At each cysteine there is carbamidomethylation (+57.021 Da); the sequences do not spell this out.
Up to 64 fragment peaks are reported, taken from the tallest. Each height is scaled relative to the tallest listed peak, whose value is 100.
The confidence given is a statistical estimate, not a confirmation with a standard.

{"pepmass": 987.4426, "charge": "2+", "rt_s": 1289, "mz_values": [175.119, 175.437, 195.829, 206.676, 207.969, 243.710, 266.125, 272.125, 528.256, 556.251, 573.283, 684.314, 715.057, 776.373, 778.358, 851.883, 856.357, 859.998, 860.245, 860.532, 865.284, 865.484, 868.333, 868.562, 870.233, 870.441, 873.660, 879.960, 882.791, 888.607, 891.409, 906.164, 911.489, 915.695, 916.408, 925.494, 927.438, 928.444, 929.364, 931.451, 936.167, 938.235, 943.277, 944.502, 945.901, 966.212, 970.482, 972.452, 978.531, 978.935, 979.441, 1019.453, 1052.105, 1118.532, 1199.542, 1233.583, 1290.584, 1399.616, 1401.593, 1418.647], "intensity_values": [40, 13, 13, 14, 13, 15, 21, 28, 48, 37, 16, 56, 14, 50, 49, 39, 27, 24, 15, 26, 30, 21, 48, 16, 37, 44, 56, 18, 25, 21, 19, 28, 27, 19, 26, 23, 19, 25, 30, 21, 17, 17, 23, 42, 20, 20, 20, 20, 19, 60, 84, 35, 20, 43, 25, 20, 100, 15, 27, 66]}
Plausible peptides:
- AAEFHQGDVQDAECLQR	very high, 99%
Modifications: only the fixed ones
Molecular formula: C81H124N26O30S
Theoretical neutral mass: 1972.8697 Da
Error: +0.5 ppm
Matched intensity: 46%
Bond coverage: 10 of 16
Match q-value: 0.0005
Neutral mass: 1972.871 Da
Order not shown by the fragments: G7-D8, A12-Q16
Labelled peaks: 175.12 is y1, 272.13 is b3, 528.26 is a5, 556.25 is b5, 684.31 is b6, 776.37 is y6, 778.36 is y13(2+), 851.88 is y14(2+), 856.36 is b8, 891.41 is y7, 916.41 is y15(2+), 978.94 is precursor-NH3(2+), 979.44 is precursor-NH3(2+) isotope, 1019.45 is y8, 1118.53 is y9, 1290.58 is y11, 1401.59 is y12-NH3, 1418.65 is y12

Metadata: Digest: trypsin. Data were collected with HCD fragmentation on LTQ Orbitrap Elite.